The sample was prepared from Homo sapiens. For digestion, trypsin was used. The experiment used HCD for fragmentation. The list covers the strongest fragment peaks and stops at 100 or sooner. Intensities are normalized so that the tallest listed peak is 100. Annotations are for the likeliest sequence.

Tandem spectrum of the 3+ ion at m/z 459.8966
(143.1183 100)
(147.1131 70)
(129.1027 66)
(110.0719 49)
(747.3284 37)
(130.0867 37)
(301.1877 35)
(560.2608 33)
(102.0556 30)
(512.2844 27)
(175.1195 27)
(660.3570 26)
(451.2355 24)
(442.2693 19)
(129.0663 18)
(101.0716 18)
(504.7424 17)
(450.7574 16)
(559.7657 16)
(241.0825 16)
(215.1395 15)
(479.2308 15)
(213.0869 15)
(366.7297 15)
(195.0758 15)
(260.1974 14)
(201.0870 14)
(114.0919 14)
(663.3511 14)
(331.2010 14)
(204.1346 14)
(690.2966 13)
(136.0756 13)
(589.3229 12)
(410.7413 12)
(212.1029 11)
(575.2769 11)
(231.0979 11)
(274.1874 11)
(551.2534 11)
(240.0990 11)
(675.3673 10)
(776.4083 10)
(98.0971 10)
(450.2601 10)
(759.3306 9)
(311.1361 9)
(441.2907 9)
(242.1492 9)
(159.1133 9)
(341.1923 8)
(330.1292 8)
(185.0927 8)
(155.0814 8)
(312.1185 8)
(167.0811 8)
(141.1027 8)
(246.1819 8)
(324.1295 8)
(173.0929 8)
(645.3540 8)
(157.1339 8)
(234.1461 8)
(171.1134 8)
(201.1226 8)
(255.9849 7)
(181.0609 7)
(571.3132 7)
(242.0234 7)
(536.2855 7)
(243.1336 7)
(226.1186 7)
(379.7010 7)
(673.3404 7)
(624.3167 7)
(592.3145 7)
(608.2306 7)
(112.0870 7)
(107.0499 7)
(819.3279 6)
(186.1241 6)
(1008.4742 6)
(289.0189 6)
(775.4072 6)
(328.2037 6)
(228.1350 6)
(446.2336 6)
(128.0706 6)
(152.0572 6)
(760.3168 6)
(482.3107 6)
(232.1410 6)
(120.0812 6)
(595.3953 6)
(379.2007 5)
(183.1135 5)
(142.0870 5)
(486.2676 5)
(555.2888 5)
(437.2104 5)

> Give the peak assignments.
a2 101.0716; E immonium 102.0556; H immonium 110.0719; b2 129.0663; y1-H2O 129.1027; y1-NH3 130.0867; y1 147.1131; y2-H2O 186.1241; y2 204.1346; b3 242.1492; y3 301.1877; y9^2+ 504.7424; y5 512.2844; y10-H2O^2+ 559.7657; y10-NH3^2+ 560.2608; y9 1008.4742

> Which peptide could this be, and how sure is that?
AGIQTEEHPNPGK, 0.99

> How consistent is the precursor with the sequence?
Error in ppm: -0.3 (calculated m/z 459.8968).

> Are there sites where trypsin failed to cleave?
No site was missed.